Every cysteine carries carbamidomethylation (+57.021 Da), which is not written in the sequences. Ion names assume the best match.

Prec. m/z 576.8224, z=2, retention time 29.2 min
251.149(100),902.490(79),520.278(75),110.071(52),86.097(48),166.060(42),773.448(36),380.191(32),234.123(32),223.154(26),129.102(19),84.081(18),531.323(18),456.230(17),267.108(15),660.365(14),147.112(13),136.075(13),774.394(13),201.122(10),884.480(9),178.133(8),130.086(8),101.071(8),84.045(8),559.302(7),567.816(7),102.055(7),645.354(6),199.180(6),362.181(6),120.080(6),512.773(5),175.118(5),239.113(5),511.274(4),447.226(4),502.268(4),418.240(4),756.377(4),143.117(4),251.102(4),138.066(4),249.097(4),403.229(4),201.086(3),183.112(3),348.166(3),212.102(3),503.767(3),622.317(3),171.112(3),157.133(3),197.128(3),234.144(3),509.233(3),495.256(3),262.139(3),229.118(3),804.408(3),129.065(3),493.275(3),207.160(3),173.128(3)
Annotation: y1 +K at 147.11; y2 +D at 262.14; y3 +R at 418.24; y4 +I at 531.32; y5 +E at 660.37; y6 +L at 773.45; y7 +E at 902.49; y8(2+) +H at 520.28; b2 +LH at 251.15; b3 +E at 380.19; b4 +L at 493.28; b5 +E at 622.32; b8(2+) +IRD at 503.77; y1-H2O at 129.10; y1-NH3 at 130.09; y7-H2O at 884.48; y8-H2O(2+) at 511.27; b3-H2O at 362.18; b8-NH3(2+) at 495.26; a2 at 223.15; precursor-H2O(2+) at 567.82; internal HE-CO at 239.11; internal HE-H2O at 249.10; internal HE at 267.11; internal HELE at 509.23; imm E-H2O at 84.05; imm K-NH3 at 84.08; imm L/I at 86.10; imm E at 102.06; imm H at 110.07
Top hit: LHELEIRDK
Estimated confidence: 0.99
Runners-up: none in contention
Molecular formula: C50H85N15O16
Precursor error: +0.3 ppm
Explained intensity: 72%
Bond coverage: 8 of 8
Source protein: Periplakin (PPL, A0A671V0I1)
Taxon: Sparus aurata
Measured neutral mass: 1151.630 Da

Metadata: Sample: Sparus aurata. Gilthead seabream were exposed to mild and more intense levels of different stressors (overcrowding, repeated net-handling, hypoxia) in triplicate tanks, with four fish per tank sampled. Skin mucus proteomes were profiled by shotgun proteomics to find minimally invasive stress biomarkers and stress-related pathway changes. The proteins had been digested by trypsin. Acquisition instrument: Q Exactive.